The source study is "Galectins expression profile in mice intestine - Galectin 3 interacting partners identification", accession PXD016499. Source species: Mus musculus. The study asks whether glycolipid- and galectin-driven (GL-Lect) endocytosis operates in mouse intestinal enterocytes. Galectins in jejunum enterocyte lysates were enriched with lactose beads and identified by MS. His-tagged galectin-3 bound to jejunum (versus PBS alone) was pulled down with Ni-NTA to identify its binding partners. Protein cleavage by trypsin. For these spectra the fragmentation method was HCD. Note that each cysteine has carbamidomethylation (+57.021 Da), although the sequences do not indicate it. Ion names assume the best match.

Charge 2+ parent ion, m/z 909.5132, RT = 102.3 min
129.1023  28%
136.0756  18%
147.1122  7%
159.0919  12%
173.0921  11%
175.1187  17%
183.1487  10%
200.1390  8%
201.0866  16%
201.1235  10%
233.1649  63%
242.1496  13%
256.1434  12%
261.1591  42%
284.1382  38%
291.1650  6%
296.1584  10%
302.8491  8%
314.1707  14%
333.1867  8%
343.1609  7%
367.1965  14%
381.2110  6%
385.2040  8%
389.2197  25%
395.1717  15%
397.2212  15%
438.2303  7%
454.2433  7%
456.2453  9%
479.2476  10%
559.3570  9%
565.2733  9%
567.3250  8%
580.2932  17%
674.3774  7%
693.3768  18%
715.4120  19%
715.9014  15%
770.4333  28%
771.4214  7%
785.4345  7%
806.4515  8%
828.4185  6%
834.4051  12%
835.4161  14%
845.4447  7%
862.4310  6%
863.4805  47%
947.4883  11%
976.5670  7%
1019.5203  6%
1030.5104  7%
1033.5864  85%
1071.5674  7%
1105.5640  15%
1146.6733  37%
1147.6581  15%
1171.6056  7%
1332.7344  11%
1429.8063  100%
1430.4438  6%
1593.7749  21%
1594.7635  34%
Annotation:
147.1122,y1
291.1650,y3
479.2476,y5
580.2932,y6
693.3768,y7
806.4515,y8
863.4805,y9
976.5670,y10
1033.5864,y11
1146.6733,y12
1332.7344,y13
1429.8063,y14
715.4120,y14++
261.1591,b2
389.2197,b3
785.4345,b6
129.1023,y1-H2O
770.4333,y15-H2O++
233.1649,a2
242.1496,internal LQ
256.1434,internal PW-CO
284.1382,internal PW
397.2212,internal PWL
454.2433,internal PWLG
567.3250,internal PWLGL
159.0919,immonium W
ID: FLQPWLGLGLLTSTGSK - confident
Elemental formula: C86H136N20O23
Calculated mass: 1817.0087 Da
Precursor error: +1.7 ppm
Share of listed intensity explained: 62%
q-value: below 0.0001